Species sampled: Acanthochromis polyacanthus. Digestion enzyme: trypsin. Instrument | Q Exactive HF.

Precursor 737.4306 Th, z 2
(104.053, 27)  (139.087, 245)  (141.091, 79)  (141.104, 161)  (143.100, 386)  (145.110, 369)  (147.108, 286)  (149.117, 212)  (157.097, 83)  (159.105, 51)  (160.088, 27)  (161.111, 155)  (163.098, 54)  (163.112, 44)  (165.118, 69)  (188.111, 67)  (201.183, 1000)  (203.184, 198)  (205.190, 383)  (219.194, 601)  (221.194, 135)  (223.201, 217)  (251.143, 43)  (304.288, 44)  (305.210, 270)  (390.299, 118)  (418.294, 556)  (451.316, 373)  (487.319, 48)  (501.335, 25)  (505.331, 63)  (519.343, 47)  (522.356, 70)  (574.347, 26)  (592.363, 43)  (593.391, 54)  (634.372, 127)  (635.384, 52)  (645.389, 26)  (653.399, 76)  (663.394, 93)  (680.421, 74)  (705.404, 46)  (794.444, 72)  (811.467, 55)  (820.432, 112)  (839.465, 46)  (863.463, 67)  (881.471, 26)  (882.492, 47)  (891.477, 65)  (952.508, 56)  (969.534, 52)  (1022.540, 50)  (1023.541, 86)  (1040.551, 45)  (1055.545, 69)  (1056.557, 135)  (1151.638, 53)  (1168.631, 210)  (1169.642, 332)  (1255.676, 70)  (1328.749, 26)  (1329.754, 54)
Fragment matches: 104.053 M immonium, 305.210 cleaved tag, 390.299 a1+, 418.294 b1+, 451.316 y1+, 487.319 b2-H2O+, 505.331 b2+, 522.356 y2+, 574.347 b3-H2O+, 592.363 b3+, 593.391 y3+, 645.389 b4-H2O+, 663.394 b4+, 680.421 y4+, 794.444 b5+, 811.467 y5+, 863.463 b6-H2O+, 881.471 b6+, 882.492 y6+, 952.508 b7+, 969.534 y7+, 1023.541 b8+, 1056.557 y8+
Match: (+304.21)-LSSAMSAAK(+304.21)
How sure: 0.99
Close rivals: none
Elemental formula: C49[13C]14H112N16[15N]2O19S
Error: -1.1 ppm
Matched intensity: 28%
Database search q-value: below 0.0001
Observed mass: 1472.847 Da
Order not shown by the fragments: none
Another precursor seems to contribute: (+304.21)-LTDADAMK(+304.21), 2+, precursor 736.91. Ions: 519.343 b2+, 634.372 b3+, 653.399 y3+, 705.404 b4+, 820.432 b5+, 891.477 b6+